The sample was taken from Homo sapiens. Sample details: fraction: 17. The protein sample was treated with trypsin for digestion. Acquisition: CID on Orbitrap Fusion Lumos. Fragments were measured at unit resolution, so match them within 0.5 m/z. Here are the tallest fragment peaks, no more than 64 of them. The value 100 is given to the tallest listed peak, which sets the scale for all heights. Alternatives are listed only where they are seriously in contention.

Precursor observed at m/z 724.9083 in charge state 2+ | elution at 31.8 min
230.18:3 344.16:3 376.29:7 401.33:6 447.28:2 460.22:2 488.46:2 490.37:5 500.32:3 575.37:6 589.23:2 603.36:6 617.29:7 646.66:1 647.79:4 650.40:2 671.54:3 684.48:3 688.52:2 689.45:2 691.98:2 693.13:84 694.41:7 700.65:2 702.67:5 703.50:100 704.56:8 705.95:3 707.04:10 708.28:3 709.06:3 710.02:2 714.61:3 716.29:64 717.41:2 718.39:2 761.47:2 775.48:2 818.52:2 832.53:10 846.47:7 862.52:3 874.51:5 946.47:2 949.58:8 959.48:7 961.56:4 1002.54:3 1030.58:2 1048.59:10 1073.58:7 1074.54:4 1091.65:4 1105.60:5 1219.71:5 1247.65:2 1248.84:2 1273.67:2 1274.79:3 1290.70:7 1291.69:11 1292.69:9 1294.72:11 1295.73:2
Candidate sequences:
- [+229.1629]-NGSETQLNK[+229.1629] - 0.99
Modifications: a TMT 6/10/11-plex tag on the N-terminus and a TMT 6/10/11-plex tag on K9
Chemical formula: C55[13C]8H107N15[15N]2O21
Calculated mass: 1447.8037 Da
Intensity explained: 31%
Backbone bonds with an ion: 7 of 8
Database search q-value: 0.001
Neutral mass: 1447.802 Da
Order taken from the database: T5-Q6
Fragment ions: 376.29 -> y1; 490.37 -> y2; 603.36 -> y3; 832.53 -> y5; 961.56 -> y6; 1048.59 -> y7; 1105.60 -> y8; 344.16 -> b1; 401.33 -> b2; 617.29 -> b4; 846.47 -> b6; 959.48 -> b7; 1073.58 -> b8; 1030.58 -> y7-H2O; 818.52 -> a6; 716.29 -> precursor-H2O++; 1074.54 -> b8 13C